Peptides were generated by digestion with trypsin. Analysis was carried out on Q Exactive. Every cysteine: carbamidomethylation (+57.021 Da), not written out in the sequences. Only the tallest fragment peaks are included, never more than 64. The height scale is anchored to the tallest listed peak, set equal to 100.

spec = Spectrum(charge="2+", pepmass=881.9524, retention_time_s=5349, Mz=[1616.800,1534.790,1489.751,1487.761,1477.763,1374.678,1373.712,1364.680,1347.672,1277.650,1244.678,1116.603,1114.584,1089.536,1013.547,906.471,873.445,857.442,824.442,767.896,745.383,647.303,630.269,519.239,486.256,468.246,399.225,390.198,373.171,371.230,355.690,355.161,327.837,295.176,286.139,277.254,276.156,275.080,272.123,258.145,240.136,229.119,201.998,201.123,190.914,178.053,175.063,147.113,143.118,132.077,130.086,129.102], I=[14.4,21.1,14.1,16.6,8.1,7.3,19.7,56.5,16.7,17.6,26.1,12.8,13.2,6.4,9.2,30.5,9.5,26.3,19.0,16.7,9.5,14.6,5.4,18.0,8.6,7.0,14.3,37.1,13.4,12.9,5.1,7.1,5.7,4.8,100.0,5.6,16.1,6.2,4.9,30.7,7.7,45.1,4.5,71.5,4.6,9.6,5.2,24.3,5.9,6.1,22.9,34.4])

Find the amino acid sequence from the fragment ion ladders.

Precursor m/z = 881.9524, charge = 2+, neutral mass = 1761.890 Da.

y series, reading in from the C-terminus, initial value water plus a proton (19.018):
y1 147.113: +128.095 = K
y2 276.156: +129.043 = E
y3 390.198: +114.042 = N
y4 519.239: +129.041 = E
y5 647.303: +128.064 = Q
y7 857.442: +210.139 = perhaps L/I + P (order unknown)
y8 1013.547: +156.105 = R
y9 1114.584: +101.037 = T
y10 1277.650: +163.066 = Y
y11 1364.680: +87.030 = S
y12 1477.763: +113.083 = L/I
y13 1534.790: +57.027 = G
Delta (MH+ - last y): 228.11 = perhaps D + L/I, or E + V, or M + P (order unknown)

b series (read from the N-terminus; start 1.007, a proton):
b2 229.119: +228.112 = perhaps D + L/I, or E + V, or M + P (order unknown)
b3 286.139: +57.020 = G
b4 399.225: +113.086 = L/I
b5 486.256: +87.031 = S
b? 906.471: +420.215 = residues not identified by this step
b? 1116.603: +210.132 = perhaps L/I + P (order unknown)
b? 1244.678: +128.075 = Q
b? 1373.712: +129.034 = E
b? 1487.761: +114.049 = N
b? 1616.800: +129.039 = E
From the last b ion to the whole peptide (MH+, less water): 128.09 = K

Putting the steps together: [228.112 Da]GLSYTR[210.132 Da]QENEK. This is not a full sequence. L = Leu or Ile.

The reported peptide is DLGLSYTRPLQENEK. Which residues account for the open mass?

DL weighs 228.111, for the gap of 228.112.
PL weighs 210.137, for the gap of 210.132.
Whole peptide: calculated 1761.890 Da, measured 1761.890.

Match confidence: 0.99
Peak identities:
- 286.139: b(3)
- 201.123: a(2)
- 1364.680: y(11)
- 229.119: b(2)
- 390.198: y(3)
- 129.102: y(1)-H2O
- 258.145: a(3)
- 906.471: b(8)
- 857.442: y(7)
- 1244.678: b(11)
- 147.113: y(1)
- 130.086: y(1)-NH3
- 1534.790: y(13)
- 1373.712: b(12)
- 824.442: y(14)(2+)
- 519.239: y(4)
- 1277.650: y(10)
- 1347.672: y(11)-NH3
- 767.896: y(13)(2+)
- 1487.761: b(13)
- 276.156: y(2)
- 647.303: y(5)
- 1616.800: b(14)
- 399.225: b(4)
- 373.171: y(3)-NH3
- 1114.584: y(9)
- 371.230: a(4)
- 1116.603: b(10)
- 873.445: precursor-NH3(2+)
- 1013.547: y(8)
- 486.256: b(5)
- 1477.763: y(12)
- 468.246: b(5)-H2O
- 630.269: y(5)-NH3